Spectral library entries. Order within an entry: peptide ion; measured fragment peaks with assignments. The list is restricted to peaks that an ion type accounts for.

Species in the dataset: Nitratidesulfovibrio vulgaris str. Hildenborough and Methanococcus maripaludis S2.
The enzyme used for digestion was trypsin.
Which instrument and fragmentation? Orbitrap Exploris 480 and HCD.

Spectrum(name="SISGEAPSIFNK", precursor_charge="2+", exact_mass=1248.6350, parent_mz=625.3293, x=[102.06,129.10,145.06,147.11,173.13,187.07,201.09,201.12,258.11,261.16,274.10,280.17,288.16,298.18,345.14,353.20,408.23,445.25,456.21,521.31,527.25,559.29,608.34,642.31,687.38,688.37,705.40,776.43,905.48,962.50,1031.53,1032.51,1049.53], rel=[24,70,64,35,1000,19,33,268,22,62,107,24,51,19,62,29,153,22,30,35,25,19,34,32,21,36,498,224,48,145,35,26,630], label=["imm(E)","y1-18","int(SG)","y1","a2","int(GE)","int(EA)","b2","int(GEA)","y2","int(SGE)","int(PSI-18)","b3","int(PSI)","int(SGEA)","y6(2+)","y3","int(PSIF)","b5-18","y4","b6-18","int(PSIFN)","y5","b7","y6-18","y6-17","y6","y7","y8","y9","y10-18","y10-17","y10"])
Reliability: 0.99

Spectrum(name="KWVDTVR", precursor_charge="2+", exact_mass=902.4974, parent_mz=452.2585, x=[101.11,159.09,175.12,298.16,375.24,379.70,443.74,490.26,589.33,758.39,775.41], rel=[62,95,137,118,186,32,186,203,760,32,1000], label=["a1","imm(W)","y1","b2-17","y3","y6-17(2+)","p-17(2+)","y4","y5","y6-17","y6"])
Reliability: 0.99

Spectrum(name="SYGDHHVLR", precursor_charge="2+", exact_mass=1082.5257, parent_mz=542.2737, x=[110.07,136.08,175.12,223.11,251.10,262.67,271.18,288.20,331.20,387.27,388.71,408.22,417.22,489.75,498.76,532.22,533.27,533.76,560.21,661.39,669.28,697.27,776.42,796.34,815.42,833.44,909.43], rel=[257,123,301,1000,165,74,142,196,508,264,56,213,492,74,311,141,486,162,123,431,75,94,108,87,61,866,72], label=["imm(H)","imm(Y)","y1","a2","b2","y4(2+)","y2-17","y2","y5(2+)","y3","y6(2+)","y7-18(2+)","y7(2+)","y8-18(2+)","y8(2+)","a5","p-18(2+)","p-17(2+)","b5","y5","a6","b6","y6","b7","y7-18","y7","b8"])
Reliability: 0.99

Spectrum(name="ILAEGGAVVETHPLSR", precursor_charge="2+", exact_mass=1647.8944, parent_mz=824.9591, x=[175.12,199.18,201.09,227.18,258.11,262.15,298.21,314.17,315.13,399.26,427.26,472.29,519.29,541.30,583.32,584.34,609.35,611.83,612.34,667.35,676.36,710.40,711.87,768.42,810.48,815.95,839.44,938.51,1037.58,1108.61,1159.62,1165.64,1177.62,1222.66,1351.70,1422.74], rel=[71,414,70,503,46,71,220,74,51,55,94,712,47,55,55,88,275,200,266,57,201,354,471,198,53,95,606,1000,681,237,65,345,107,801,324,471], label=["y1","a2","int(AE)","b2","int(AEG)","y2","b3","int(LAE)","int(AEGG)","a4","b4","y4","y9(2+)","b6","y11(2+)","a7","y5","y12(2+)","b7","y13-18(2+)","y13(2+)","y6","y14(2+)","y15(2+)","b9","p-18(2+)","y7","y8","y9","y10","b12-18","y11","b12","y12","y13","y14"])
Reliability: 0.99